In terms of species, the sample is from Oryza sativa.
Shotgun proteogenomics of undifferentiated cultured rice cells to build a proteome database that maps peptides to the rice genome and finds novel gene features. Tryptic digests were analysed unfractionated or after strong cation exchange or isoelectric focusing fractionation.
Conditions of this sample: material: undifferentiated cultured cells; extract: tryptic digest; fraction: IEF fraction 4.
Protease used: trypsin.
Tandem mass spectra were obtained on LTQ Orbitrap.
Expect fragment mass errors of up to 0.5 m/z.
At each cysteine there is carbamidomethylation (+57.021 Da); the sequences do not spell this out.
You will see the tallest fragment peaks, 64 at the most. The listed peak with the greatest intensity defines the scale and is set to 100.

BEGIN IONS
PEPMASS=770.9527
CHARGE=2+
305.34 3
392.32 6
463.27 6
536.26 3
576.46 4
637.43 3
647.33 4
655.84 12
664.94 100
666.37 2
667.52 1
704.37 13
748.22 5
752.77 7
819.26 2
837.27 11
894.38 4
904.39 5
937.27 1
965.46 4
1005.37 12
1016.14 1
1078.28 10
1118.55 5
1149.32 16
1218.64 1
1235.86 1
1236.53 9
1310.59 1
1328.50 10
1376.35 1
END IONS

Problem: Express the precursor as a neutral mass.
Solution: Computed: 1539.891 Da. Method: (m/z − 1.00728) × 2.

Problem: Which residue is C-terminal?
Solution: It is lysine (K).

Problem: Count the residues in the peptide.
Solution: It has 16 residues.

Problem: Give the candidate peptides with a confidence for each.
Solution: LVPLLTEAGAIASSAK
Match confidence: secure, 99%

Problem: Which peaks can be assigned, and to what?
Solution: 664.94: y14^2+; 1149.32: b12; 704.37: y8; 1005.37: y11; 655.84: y14-18^2+; 837.27: b8; 1328.50: y14; 1078.28: b11; 1236.53: b13; 392.32: y4; 463.27: y5; 904.39: y10; 1118.55: y12; 748.22: b7-18; 965.46: b10; 647.33: y7; 576.46: y6; 894.38: b9; 536.26: b5; 637.43: b6; 1310.59: y14-18; 1218.64: b13-18

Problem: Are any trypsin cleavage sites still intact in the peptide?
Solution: No missed sites.

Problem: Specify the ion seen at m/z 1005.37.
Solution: Peak at m/z 1005.37, assigned y11: the last 11 residues (TEAGAIASSAK), charge 1+.